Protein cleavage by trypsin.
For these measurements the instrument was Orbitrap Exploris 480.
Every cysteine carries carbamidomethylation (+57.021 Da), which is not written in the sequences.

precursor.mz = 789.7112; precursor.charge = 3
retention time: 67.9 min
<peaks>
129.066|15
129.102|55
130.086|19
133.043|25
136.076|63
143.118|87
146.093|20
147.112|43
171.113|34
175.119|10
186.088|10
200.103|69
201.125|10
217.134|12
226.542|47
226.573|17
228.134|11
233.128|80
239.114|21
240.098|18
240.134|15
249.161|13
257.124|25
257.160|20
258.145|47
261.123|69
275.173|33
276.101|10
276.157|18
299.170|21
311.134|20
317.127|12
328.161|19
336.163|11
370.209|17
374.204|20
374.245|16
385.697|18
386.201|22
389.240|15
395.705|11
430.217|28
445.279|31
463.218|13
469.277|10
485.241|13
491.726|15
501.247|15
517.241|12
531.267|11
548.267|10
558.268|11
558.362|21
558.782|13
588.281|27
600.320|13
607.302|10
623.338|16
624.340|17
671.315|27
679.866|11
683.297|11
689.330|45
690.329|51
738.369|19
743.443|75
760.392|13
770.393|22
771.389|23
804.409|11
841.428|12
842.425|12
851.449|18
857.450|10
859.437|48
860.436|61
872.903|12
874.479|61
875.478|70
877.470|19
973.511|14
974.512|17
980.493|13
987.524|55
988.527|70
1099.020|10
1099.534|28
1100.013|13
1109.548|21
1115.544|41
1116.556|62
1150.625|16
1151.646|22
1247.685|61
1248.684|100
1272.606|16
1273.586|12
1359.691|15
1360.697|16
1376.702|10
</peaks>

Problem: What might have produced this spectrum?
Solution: AVCEQHKELYEELDAYIEK
Conf.: 99%

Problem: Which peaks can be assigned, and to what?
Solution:
129.102,y1-H2O
130.086,y1-NH3
133.043,imm C(cam)
136.076,imm Y
143.118,a2
147.112,y1
171.113,b2
258.145,y2-H2O
276.157,y2
389.240,y3
491.726,b8(2+)
548.267,b9(2+)
623.338,y5
738.369,y6
851.449,y7
872.903,b14(2+)
980.493,y8
1099.020,y17(2+)
1109.548,y9
1272.606,y10

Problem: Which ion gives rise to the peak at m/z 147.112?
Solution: The ion at m/z 147.112 is y1, corresponding to the last residue (K), charge 1+.

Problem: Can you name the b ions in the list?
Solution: b2, b8, b9 and b14.

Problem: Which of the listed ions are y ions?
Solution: y1, y2, y3, y5, y6, y7, y8, y9, y10 and y17.

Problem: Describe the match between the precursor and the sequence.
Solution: Calculated m/z: 789.7106; error: +0.7 ppm.